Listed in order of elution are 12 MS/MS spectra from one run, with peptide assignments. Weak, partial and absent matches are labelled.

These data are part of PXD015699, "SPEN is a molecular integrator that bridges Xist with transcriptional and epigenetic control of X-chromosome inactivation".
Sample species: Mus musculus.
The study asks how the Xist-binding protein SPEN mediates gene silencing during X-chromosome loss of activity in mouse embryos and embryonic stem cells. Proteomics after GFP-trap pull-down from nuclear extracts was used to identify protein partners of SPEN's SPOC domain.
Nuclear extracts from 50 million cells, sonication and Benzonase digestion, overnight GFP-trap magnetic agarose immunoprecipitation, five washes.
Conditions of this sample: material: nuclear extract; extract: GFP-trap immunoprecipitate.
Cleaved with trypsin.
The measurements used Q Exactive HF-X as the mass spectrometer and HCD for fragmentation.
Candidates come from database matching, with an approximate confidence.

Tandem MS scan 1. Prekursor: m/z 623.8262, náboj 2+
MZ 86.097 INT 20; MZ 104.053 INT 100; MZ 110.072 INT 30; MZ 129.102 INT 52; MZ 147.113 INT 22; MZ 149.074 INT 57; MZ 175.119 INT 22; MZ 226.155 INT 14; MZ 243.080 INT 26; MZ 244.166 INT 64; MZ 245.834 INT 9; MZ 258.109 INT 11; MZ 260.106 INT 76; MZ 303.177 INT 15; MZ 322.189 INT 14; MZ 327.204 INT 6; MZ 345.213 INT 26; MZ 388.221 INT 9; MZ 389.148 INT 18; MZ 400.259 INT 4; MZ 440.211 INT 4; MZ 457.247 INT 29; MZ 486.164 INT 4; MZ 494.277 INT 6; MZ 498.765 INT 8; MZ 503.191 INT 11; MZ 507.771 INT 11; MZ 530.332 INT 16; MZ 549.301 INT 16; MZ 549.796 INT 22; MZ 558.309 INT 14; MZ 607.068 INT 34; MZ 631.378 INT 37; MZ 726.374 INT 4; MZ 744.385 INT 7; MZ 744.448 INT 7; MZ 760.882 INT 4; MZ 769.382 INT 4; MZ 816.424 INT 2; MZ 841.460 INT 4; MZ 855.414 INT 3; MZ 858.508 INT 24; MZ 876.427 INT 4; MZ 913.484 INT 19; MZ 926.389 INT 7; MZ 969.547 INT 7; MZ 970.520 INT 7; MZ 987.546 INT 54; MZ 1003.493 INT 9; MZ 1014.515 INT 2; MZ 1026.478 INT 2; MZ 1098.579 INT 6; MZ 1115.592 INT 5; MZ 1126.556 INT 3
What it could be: {"MQENITGKTPK": 0.99}
Precursor error: -0.7 ppm | Bond coverage: 9 of 10 | Taxon: Mus musculus
Fragment ions: imm M 104.053, b2 260.106, y2 244.166, y9 987.546, y1-H2O 129.102, y6 631.378, b2-NH3 243.080, y3 345.213, y8 858.508, y1 147.113, y10-NH3^2 549.796, imm L/I 86.097, b3 389.148, y5 530.332, y10-H2O^2 549.301, y10^2 558.309, y2-H2O 226.155, internal-QE 258.109, b4 503.191, b9 1003.493, internal-TGKT 388.221, y9-H2O 969.547, y9-NH3 970.520, y9^2 494.277, y3-H2O 327.204, y10-NH3 1098.579, b4-NH3 486.164

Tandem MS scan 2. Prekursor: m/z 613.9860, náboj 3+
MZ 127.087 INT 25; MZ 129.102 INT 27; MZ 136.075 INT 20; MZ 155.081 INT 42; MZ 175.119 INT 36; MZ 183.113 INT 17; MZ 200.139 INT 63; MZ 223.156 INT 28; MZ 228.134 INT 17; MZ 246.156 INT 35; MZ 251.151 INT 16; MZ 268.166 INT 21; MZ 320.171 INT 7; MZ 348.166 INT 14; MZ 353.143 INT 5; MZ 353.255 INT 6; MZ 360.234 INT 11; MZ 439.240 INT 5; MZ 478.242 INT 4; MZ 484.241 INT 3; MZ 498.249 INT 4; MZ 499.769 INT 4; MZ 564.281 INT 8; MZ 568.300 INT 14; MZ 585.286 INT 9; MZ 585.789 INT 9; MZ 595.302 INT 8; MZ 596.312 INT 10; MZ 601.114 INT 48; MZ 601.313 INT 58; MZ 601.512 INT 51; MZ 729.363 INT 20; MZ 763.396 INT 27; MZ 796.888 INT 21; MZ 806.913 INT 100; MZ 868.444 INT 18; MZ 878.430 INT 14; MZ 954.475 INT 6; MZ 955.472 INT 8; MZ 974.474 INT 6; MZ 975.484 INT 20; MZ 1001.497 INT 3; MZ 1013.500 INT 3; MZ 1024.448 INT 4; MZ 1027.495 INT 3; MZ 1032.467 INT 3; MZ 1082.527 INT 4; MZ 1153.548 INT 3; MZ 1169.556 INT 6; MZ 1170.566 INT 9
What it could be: {"NLSYQVHREIPQAER": 0.90}
Precursor error: -1.4 ppm | Bond coverage: 5 of 14
Fragment ions: y13^2 806.913, a2 200.139, y1 175.119, y12^2 763.396, imm Y 136.075, b2 228.134, y9^2 568.300, b9^2 564.281

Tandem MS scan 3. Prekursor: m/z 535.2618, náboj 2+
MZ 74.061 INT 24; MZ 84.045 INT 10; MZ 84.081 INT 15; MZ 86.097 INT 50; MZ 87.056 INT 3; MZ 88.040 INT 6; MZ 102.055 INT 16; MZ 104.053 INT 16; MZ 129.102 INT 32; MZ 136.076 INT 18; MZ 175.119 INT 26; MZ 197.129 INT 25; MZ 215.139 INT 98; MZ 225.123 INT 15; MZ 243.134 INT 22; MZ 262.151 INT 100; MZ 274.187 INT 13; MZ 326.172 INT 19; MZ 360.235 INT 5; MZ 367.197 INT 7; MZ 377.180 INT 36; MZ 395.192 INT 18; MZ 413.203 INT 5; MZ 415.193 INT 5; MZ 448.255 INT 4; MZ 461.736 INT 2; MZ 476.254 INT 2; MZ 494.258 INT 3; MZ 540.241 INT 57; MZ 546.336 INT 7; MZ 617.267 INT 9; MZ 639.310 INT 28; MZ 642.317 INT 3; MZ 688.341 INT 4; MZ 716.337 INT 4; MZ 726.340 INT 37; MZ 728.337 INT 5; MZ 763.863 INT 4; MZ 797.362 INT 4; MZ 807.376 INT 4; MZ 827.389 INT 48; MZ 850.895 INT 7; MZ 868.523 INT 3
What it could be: {"ELTSVYDSR": 0.99}
Precursor error: +0.3 ppm | Bond coverage: 7 of 8 | Taxon: Mus musculus
Fragment ions: y2 262.151, a2 215.139, y4 540.241, imm L/I 86.097, y7 827.389, y6 726.340, y3 377.180, y5 639.310, y1 175.119, imm T 74.061, b2 243.134, b3-H2O 326.172, imm Y 136.076, a1 102.055, b2-H2O 225.123, imm E-H2O 84.045, imm D 88.040, b4-H2O 413.203, y8-H2O^2 461.736

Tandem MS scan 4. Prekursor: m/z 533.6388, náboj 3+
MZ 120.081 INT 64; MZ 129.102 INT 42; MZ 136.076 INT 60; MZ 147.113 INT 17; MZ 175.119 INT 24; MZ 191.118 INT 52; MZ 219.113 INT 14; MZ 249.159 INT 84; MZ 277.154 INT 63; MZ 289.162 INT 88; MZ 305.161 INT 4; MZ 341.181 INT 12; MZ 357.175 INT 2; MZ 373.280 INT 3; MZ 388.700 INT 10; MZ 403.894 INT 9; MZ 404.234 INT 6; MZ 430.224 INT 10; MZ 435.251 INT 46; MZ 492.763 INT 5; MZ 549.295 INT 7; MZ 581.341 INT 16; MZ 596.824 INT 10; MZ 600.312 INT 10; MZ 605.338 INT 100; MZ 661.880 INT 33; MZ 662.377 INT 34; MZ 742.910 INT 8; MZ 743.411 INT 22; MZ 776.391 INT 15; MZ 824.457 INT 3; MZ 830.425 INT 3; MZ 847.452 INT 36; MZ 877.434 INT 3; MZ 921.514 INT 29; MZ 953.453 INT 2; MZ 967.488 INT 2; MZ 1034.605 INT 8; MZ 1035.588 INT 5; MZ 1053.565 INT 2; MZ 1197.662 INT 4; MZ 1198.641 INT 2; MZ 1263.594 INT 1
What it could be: {"LYIPKDLRPVDNR": 0.99}
Precursor error: +0.3 ppm | Bond coverage: 8 of 12
Fragment ions: y10^2 605.338, y2 289.162, a2 249.159, b2 277.154, imm Y 136.076, y7^2 435.251, y11^2 iso1 662.377, y11^2 661.880, y1 175.119, y12^2 743.411, internal-PKD 341.181, y5 600.312, y10-NH3^2 596.824, y10^3 403.894, y8^2 492.763, y8-NH3 967.488

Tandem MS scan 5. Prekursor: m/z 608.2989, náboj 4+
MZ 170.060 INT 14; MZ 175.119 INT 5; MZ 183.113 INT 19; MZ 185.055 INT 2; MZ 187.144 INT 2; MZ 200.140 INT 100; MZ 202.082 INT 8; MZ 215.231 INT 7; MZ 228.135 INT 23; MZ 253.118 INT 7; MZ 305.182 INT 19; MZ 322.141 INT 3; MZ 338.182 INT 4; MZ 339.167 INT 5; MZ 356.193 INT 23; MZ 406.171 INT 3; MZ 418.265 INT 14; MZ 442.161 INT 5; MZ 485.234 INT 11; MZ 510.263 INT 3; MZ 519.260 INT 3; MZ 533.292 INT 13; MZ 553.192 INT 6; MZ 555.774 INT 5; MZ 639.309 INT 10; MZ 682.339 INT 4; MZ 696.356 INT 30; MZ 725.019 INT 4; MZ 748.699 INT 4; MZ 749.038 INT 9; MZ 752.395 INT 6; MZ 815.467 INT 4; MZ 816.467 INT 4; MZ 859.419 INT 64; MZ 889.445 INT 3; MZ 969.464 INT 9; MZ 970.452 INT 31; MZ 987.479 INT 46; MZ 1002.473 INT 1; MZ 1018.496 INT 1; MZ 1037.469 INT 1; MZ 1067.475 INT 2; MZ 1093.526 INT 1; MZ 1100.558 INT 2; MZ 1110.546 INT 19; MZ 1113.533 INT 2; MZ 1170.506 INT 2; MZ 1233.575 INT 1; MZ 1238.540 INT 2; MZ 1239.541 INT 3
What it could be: {"WAETVRPEEVSQEHIETAYR": 0.90}
Precursor error: +2.2 ppm | Bond coverage: 11 of 19 | Taxon: Mus musculus
Fragment ions: b8^2 485.234, y5 639.309, b8 969.464, y19^3 iso1 749.038, y6 752.395, y1 175.119, y18^3 725.019, y19^3 748.699, y2 338.182, y7 889.445, y4 510.263, y19-H2O^2 1113.533, y8 1018.496, y10 1233.575, b17-H2O^2 1002.473

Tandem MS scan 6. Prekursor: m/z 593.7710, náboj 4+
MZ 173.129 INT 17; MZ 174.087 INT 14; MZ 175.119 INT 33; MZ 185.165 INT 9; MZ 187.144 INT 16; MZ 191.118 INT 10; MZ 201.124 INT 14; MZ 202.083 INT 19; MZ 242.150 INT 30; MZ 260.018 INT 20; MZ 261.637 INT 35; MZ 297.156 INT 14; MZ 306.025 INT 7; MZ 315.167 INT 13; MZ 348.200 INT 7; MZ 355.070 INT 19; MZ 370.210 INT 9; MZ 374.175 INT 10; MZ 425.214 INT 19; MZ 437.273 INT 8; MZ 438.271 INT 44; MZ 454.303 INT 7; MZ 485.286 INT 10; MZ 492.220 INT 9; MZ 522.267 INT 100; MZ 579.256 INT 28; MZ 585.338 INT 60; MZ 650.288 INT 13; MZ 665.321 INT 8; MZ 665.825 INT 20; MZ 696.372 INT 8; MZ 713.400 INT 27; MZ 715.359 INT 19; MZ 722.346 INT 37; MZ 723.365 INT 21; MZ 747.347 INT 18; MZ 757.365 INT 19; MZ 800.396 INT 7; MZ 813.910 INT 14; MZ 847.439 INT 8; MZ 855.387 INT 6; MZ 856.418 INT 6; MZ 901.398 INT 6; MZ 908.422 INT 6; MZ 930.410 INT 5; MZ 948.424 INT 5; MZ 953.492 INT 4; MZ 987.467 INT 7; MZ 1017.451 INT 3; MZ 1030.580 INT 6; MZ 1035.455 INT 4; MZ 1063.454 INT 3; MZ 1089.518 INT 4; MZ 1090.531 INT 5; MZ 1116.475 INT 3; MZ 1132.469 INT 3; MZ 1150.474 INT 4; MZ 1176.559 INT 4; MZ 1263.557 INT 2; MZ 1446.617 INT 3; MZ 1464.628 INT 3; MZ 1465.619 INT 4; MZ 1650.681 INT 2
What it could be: {"NSLDSFGGRNQGGSSWEAPYSR": 0.90}
Precursor error: -1.2 ppm | Bond coverage: 8 of 21
Fragment ions: y4 522.267, y6 722.346, y4^2 261.637, y1 175.119, b2 202.083, y3 425.214, a2 174.087, y5^2 297.156, b3 315.167, y7 908.422

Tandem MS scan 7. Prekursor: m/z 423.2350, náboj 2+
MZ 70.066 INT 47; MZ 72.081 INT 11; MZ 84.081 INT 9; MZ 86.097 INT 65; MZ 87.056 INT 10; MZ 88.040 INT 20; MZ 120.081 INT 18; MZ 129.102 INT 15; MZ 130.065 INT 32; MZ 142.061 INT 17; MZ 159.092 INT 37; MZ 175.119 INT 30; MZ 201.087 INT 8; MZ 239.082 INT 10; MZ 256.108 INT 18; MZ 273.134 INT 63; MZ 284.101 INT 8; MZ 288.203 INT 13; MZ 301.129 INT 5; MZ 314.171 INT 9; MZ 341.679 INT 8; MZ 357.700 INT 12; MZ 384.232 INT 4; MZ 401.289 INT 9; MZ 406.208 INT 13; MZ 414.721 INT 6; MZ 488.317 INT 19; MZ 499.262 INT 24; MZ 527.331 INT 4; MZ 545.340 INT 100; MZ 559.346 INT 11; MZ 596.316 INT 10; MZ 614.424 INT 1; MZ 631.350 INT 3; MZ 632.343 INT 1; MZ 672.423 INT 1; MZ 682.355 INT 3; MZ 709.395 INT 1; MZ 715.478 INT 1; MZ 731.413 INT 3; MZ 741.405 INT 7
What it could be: {"NWGSLLR": 0.99}
Precursor error: -0.1 ppm | Bond coverage: 6 of 6
Fragment ions: y5 545.340, imm L/I 86.097, a2 273.134, imm W 159.092, y1 175.119, y4 488.317, y2 288.203, y6-NH3^2 357.700, a1 87.056, y3 401.289, b2-NH3 284.101, precursor-NH3^2 414.721, b2 301.129, y5-H2O 527.331, y6 731.413

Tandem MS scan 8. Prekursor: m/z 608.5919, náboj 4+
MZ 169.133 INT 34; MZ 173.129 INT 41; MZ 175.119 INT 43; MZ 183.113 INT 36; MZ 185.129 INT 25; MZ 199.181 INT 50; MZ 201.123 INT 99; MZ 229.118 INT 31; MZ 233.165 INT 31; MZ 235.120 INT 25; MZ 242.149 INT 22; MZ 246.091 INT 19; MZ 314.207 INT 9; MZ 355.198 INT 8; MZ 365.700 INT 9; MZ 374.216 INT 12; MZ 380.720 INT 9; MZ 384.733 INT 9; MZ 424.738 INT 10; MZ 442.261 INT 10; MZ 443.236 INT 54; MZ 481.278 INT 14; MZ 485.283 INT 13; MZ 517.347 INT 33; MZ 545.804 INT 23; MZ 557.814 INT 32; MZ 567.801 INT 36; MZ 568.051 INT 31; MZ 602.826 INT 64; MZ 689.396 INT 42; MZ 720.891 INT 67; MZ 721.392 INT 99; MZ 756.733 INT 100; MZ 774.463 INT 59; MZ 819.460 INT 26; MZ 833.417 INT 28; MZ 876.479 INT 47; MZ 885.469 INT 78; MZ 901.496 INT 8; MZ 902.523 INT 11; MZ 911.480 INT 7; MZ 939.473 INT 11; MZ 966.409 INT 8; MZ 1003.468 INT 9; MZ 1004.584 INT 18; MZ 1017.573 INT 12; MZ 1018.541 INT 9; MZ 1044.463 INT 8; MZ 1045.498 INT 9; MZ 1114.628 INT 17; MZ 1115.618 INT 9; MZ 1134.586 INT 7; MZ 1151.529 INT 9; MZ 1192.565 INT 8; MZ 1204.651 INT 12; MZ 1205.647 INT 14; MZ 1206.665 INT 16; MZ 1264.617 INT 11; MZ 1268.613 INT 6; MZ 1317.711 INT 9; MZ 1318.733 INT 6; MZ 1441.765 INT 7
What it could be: {"IAHRIQELENLPGSLAGDLRTK": 0.90}
Precursor error: +1.7 ppm | Bond coverage: 10 of 21 | Taxon: Mus musculus
Fragment ions: b10^2 602.826, y6 689.396, y4 517.347, y11^2 557.814, b2 185.129, b9^2 545.804, y11 1114.628, b8^2 481.278, b10 iso1 1205.647, y10 1017.573, b10 1204.651, b7^2 424.738, y7^2 380.720

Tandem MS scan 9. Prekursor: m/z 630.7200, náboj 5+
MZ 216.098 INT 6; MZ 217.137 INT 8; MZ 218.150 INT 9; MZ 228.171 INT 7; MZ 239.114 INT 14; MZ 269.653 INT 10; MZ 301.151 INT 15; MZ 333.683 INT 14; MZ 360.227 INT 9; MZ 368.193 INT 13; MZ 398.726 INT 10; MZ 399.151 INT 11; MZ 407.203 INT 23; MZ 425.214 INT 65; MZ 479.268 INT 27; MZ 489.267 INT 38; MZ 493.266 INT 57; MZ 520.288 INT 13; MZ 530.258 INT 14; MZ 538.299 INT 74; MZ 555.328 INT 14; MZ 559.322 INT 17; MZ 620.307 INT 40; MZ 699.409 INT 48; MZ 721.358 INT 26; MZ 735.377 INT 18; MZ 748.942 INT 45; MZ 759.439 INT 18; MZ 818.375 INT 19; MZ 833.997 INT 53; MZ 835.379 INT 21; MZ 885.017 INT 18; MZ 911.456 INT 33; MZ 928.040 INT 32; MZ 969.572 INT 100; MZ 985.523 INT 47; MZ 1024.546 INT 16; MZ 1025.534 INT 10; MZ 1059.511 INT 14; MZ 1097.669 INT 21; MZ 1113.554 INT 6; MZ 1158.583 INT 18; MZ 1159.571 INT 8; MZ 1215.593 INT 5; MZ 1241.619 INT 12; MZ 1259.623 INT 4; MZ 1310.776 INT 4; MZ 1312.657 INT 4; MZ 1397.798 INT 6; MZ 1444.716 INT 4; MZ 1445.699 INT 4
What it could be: {"VGRKDGQMLPGEDEPLHALVTANTMENVK": 0.60, "something unlisted": 0.40}
Fragment ions: b9^2 493.266, b9 985.523, y5 620.307, y4 489.267, y6 721.358, y7-NH3 818.375, internal-KDG 301.151, internal-PGED 399.151, y3 360.227, y2-H2O 228.171
Likely co-fragmented peptide: HTSVIQSTGLVSNVKPLSLVNQAK/4 at m/z 630.86, with y2 218.150, b2 239.114, b4 425.214, b5 538.299, y5 559.322, y7 759.439, b9 911.456, y9 969.572, b10 1024.546, y10 1097.669, y12 1310.776

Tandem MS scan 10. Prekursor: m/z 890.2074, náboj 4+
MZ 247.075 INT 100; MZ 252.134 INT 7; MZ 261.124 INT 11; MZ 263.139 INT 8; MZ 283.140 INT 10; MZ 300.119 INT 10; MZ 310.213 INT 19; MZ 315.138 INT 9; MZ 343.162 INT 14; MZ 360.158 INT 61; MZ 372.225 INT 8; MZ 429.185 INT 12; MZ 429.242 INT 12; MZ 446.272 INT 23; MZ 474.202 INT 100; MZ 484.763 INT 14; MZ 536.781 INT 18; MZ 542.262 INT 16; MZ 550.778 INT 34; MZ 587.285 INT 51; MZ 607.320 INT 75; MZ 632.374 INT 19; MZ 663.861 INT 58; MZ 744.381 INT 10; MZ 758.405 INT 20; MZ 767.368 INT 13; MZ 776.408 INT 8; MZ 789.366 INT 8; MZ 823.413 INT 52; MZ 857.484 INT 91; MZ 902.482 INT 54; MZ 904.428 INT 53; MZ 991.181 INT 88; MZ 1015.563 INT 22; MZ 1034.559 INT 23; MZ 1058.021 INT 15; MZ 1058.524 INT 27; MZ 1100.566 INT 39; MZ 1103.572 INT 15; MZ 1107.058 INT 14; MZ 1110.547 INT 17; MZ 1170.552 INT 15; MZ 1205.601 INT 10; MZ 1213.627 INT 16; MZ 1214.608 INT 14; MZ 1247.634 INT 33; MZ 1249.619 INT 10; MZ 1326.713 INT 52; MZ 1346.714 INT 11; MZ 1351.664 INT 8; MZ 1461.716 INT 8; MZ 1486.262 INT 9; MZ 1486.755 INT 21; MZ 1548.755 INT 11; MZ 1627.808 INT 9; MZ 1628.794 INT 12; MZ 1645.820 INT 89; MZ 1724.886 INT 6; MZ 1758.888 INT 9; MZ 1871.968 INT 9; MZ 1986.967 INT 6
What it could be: {"DMLNIPSSASHSLHPVLLPSDVFDQPQSVGNKK": 0.99}
Precursor error: +0.6 ppm | Bond coverage: 16 of 32 | Taxon: Mus musculus
Fragment ions: b4 474.202, b2 247.075, y8 857.484, y15 1645.820, y28^3 991.181, b3 360.158, y15^2 823.413, b5 587.285, y10 1100.566, y11 1247.634, y19^2 1034.559, y4 446.272, y28^2 iso1 1486.755, y6 632.374, internal-PVL 310.213, y9-NH3^2 484.763, internal-PSSA 343.162, y8^2 429.242, y15-NH3 1628.794, y12 1346.714, y14 1548.755, internal-PSD 300.119, y28^2 1486.262, y17 1871.968, y16 1758.888, y15-H2O 1627.808, y3-NH3 372.225, y13 1461.716

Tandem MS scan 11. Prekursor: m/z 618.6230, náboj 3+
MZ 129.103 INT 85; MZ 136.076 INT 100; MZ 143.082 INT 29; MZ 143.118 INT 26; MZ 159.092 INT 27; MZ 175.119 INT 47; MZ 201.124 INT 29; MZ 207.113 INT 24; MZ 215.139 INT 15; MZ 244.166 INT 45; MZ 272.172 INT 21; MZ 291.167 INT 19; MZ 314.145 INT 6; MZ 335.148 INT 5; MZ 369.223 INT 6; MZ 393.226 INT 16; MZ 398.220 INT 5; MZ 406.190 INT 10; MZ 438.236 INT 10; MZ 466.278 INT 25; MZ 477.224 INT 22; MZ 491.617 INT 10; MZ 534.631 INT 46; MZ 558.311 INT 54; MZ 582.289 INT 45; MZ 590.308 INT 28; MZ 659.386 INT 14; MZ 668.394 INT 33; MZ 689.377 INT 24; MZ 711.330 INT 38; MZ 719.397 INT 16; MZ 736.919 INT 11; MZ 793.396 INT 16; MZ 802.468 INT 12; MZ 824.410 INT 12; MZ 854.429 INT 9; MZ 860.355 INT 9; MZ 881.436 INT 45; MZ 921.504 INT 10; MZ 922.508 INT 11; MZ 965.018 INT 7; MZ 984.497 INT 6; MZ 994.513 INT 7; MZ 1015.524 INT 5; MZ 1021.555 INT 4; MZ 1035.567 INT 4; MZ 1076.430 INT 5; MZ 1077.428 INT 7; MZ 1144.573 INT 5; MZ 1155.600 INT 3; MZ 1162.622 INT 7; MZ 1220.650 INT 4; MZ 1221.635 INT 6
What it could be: {"QYEEFYIGLEGSFGSK": 0.90}
Precursor error: -2.6 ppm | Bond coverage: 7 of 15 | Taxon: Mus musculus
Fragment ions: imm Y 136.076, y1-H2O 129.103, y9 881.436, y6 582.289, y7 711.330, y3 291.167, y8 824.410, y4 438.236, b6 860.355, y10 994.513

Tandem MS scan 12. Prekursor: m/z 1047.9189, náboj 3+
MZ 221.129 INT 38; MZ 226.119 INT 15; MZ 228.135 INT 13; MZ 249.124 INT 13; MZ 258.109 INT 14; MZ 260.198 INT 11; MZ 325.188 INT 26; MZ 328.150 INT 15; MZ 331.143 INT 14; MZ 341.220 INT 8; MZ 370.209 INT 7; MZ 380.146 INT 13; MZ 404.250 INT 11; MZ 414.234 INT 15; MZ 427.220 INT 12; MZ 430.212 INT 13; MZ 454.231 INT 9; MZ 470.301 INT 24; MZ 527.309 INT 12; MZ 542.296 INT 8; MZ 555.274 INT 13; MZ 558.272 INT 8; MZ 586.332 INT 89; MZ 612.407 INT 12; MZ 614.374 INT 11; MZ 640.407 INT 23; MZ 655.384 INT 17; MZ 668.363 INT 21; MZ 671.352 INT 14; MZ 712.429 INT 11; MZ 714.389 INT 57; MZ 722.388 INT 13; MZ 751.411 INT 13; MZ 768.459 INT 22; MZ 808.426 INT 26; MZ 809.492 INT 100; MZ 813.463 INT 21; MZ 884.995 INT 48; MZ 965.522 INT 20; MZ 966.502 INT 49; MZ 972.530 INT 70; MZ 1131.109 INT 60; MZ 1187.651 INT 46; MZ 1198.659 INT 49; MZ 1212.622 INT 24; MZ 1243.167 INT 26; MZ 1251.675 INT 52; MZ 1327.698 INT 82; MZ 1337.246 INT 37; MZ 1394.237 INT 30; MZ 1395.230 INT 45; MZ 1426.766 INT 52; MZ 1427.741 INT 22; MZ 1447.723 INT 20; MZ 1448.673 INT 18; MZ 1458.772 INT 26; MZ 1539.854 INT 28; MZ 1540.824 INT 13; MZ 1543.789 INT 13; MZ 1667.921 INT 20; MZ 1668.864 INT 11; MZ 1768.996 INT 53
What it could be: {"LIKDGIQLSEYLPEVTDLLRAEQLGSLK": 0.90}
Precursor error: +0.5 ppm | Bond coverage: 11 of 27 | Taxon: Mus musculus
Fragment ions: y24-H2O^2 1327.698, y26^3 972.530, y20^2 1131.109, y16 1768.996, y13-NH3 1426.766, y22^2 1251.675, y16^2 884.995, y21^2 1187.651, y25^2 1394.237, y22-NH3^2 1243.167, b4 470.301, b6 640.407, b7 768.459, y8-H2O^2 414.234, internal-SEY 380.146, internal-PEVT 427.220, a6 612.407, b5 527.309, y4 404.250, y11^2 614.374, y2 260.198